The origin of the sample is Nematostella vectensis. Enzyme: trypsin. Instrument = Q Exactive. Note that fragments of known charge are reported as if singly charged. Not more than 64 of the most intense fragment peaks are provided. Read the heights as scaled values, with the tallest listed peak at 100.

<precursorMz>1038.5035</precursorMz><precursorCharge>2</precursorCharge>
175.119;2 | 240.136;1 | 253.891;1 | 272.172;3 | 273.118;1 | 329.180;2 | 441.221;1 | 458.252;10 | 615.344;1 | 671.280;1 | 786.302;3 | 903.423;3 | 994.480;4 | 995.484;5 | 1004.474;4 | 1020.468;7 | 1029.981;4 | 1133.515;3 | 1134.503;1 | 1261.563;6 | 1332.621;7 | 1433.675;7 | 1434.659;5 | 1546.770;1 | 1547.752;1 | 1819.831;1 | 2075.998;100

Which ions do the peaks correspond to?
175.119 is y1, 458.252 is y3, 903.423 is y8, 1004.474 is y9, 1133.515 is y10, 1261.563 is y11, 1332.621 is y12, 1433.675 is y13, 1546.770 is y14, 329.180 is b3, 441.221 is y3-NH3, 240.136 is b2-H2O, 1029.981 is parent-NH3²⁺, 2075.998 is parent, 273.118 is int. ASN

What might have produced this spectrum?
KEASNLTAQETGSTAEPWR
Reliability: near certain
Not ruled out: none